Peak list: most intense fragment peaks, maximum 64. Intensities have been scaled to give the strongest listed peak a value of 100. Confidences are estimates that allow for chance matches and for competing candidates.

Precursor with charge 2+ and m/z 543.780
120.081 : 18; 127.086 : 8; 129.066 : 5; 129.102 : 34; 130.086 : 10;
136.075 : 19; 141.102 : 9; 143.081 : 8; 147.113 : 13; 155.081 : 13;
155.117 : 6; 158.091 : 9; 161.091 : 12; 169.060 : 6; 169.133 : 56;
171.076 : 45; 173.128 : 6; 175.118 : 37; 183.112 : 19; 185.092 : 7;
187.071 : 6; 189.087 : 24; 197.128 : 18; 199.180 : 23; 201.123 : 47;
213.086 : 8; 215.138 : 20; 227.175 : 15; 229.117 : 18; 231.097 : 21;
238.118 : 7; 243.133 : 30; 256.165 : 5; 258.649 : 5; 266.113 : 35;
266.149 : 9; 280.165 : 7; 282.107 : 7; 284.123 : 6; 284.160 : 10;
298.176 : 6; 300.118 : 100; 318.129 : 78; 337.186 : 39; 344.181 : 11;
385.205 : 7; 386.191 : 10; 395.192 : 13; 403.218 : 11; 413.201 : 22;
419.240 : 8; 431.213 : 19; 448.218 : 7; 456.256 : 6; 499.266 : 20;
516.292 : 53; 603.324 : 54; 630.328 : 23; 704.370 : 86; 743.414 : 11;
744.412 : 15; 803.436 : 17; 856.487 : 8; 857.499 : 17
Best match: EGPVTSPPFR
Estimated confidence: 99%
Molecular formula: C49H75N13O15
Theoretical neutral mass: 1085.5506 Da
Share of listed intensity explained: 29%
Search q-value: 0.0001
Observed mass: 1085.545 Da
Residues the ladder does not order: E1-G2, P8-F9
Identified fragments:
120.081 : 18 <immonium F>; 127.086 : 8 <?>; 129.066 : 5 <?>; 129.102 : 34 <?>; 130.086 : 10 <?>;
136.075 : 19 <?>; 141.102 : 9 <?>; 143.081 : 8 <?>; 147.113 : 13 <?>; 155.081 : 13 <?>;
155.117 : 6 <?>; 158.091 : 9 <y1-NH3>; 161.091 : 12 <?>; 169.060 : 6 <b2-H2O>; 169.133 : 56 <?>;
171.076 : 45 <?>; 173.128 : 6 <?>; 175.118 : 37 <y1>; 183.112 : 19 <?>; 185.092 : 7 <?>;
187.071 : 6 <b2>; 189.087 : 24 <?>; 197.128 : 18 <?>; 199.180 : 23 <?>; 201.123 : 47 <?>;
213.086 : 8 <?>; 215.138 : 20 <?>; 227.175 : 15 <?>; 229.117 : 18 <?>; 231.097 : 21 <?>;
238.118 : 7 <?>; 243.133 : 30 <?>; 256.165 : 5 <?>; 258.649 : 5 <?>; 266.113 : 35 <b3-H2O>;
266.149 : 9 <?>; 280.165 : 7 <int(PVT-H2O)>; 282.107 : 7 <?>; 284.123 : 6 <b3>; 284.160 : 10 <?>;
298.176 : 6 <int(PVT)>; 300.118 : 100 <?>; 318.129 : 78 <?>; 337.186 : 39 <?>; 344.181 : 11 <?>;
385.205 : 7 <int(PVTS)>; 386.191 : 10 <?>; 395.192 : 13 <?>; 403.218 : 11 <?>; 413.201 : 22 <?>;
419.240 : 8 <y3>; 431.213 : 19 <?>; 448.218 : 7 <?>; 456.256 : 6 <?>; 499.266 : 20 <y4-NH3>;
516.292 : 53 <y4>; 603.324 : 54 <y5>; 630.328 : 23 <?>; 704.370 : 86 <y6>; 743.414 : 11 <?>;
744.412 : 15 <?>; 803.436 : 17 <y7>; 856.487 : 8 <?>; 857.499 : 17 <?>

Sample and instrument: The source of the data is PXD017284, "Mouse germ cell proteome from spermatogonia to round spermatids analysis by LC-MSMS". The sample comes from Mus musculus. Recorded for this sample: material: male germ cells; fraction: fraction 2. Proteins were proteolysed with trypsin. The measurements used Q Exactive HF as the mass spectrometer and HCD for fragmentation.